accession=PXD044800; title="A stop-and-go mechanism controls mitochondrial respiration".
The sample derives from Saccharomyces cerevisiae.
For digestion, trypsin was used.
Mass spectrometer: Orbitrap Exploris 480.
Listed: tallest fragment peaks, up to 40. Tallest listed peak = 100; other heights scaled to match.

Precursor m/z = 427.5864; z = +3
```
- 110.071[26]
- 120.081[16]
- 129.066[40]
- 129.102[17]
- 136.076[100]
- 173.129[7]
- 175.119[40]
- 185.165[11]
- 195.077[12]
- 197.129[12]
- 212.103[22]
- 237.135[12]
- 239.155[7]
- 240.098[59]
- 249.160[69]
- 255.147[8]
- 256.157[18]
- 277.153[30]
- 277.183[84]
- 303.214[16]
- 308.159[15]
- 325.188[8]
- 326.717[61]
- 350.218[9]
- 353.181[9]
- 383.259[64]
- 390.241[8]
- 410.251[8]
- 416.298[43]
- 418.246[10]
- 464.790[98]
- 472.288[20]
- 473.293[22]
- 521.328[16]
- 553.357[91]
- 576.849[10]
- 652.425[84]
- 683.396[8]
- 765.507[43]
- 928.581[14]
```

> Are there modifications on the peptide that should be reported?
Yes. On the peptide: cyclisation to pyroglutamate on the N-terminus.

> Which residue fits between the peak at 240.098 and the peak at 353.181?
Taking the difference yields 113.083, in agreement with leucine or isoleucine (L/I), residue mass 113.084.

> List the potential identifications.
1) [Gln->pyro-Glu]-QQIYLVHLKR [99%]

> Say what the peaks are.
{"y1": 175.119, "y2": 303.214, "y3": 416.298, "y4": 553.357, "y4++": 277.183, "y5": 652.425, "y5++": 326.717, "y6": 765.507, "y6++": 383.259, "y7": 928.581, "y7++": 464.790, "y8++": 521.328, "b2": 240.098, "b3": 353.181, "y9-NH3++": 576.849, "a2": 212.103, "a3": 325.188, "VH internal": 237.135, "IY-CO internal": 249.160, "IY internal": 277.153, "LVH internal": 350.218, "IYL internal": 390.241, "imm. H": 110.071, "imm. Y": 136.076}

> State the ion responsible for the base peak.
The peak at m/z 136.076 is the ion imm. Y, which here means the immonium ion of tyrosine.

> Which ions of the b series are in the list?
b2 and b3.

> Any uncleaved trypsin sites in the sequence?
The count is 1, after K9.